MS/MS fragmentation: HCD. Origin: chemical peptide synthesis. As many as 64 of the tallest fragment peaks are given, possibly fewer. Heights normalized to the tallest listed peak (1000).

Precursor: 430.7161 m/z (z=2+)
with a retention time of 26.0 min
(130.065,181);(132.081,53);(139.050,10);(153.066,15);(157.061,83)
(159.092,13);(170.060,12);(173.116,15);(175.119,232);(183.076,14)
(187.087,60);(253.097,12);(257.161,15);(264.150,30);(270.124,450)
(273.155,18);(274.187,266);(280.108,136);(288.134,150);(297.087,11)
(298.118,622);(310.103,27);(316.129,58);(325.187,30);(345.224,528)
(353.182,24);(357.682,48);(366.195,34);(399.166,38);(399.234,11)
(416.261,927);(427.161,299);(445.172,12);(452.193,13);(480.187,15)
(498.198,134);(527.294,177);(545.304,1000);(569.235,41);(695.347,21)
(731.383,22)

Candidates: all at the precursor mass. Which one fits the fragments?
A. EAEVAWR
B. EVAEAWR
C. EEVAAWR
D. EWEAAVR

Selected: D, EWEAAVR. The b and y ions that match come to 3 for A, 3 for B, 3 for C and 10 for D.

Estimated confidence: confident
Peak labels: y5 (545.304) | y4 (416.261) | b2-18 (298.118) | y3 (345.224) | b3-18 (427.161) | y2 (274.187) | y1 (175.119) | y5-18 (527.294) | a2 (288.134) | b4-18 (498.198) | b2 (316.129) | y6-17^2 (357.682) | b5-18 (569.235) | y6^2 (366.195) | y5-18^2 (264.150) | y6 (731.383) | y5^2 (273.155) | y2-17 (257.161) | W immonium (159.092) | b3 (445.172) | y4-17 (399.234)